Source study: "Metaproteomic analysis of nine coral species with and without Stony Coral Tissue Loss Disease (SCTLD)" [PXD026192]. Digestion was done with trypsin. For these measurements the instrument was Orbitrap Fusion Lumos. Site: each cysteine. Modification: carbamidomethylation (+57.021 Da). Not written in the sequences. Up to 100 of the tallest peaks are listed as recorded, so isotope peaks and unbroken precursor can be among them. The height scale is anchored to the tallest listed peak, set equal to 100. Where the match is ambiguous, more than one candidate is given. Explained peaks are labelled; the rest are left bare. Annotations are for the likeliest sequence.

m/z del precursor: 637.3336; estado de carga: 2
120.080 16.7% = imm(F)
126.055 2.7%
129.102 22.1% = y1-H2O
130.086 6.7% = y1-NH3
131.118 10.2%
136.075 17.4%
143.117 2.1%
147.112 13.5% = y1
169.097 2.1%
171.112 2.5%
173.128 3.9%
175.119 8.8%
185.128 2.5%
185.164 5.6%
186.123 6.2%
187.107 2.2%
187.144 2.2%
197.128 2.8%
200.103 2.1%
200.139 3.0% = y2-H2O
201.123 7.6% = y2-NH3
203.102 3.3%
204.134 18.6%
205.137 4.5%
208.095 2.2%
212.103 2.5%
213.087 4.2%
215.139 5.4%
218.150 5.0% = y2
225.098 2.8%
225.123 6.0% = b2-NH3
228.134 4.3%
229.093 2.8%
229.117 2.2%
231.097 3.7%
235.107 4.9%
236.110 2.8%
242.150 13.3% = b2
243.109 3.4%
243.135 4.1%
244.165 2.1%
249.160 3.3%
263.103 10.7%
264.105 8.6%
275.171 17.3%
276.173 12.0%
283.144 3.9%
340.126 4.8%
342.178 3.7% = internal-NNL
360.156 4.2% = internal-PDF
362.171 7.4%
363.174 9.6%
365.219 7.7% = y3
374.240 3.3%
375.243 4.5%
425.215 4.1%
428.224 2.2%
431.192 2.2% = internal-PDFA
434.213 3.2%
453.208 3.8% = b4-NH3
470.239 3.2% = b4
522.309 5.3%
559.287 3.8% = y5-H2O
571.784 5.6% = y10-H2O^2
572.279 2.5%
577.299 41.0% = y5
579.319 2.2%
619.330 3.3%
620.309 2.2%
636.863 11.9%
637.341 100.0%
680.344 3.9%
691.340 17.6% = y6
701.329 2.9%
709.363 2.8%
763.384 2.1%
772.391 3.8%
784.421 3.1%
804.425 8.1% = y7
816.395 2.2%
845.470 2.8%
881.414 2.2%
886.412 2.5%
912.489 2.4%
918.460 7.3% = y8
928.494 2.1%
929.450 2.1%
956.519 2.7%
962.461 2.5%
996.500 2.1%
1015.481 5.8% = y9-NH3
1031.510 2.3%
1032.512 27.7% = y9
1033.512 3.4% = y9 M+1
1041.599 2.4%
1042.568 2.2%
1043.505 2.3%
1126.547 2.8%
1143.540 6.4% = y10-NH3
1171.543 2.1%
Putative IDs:
- IQNNLNPDFAK (almost certain, 99%)
Molecular formula: C56H88N16O18 | Calculated mass: 1272.6463 Da | Error: +5.0 ppm | Share of listed intensity explained: 37% | Bond coverage: 8 of 10 | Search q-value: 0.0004 | Residues the ladder does not order: I1-Q2, P7-D8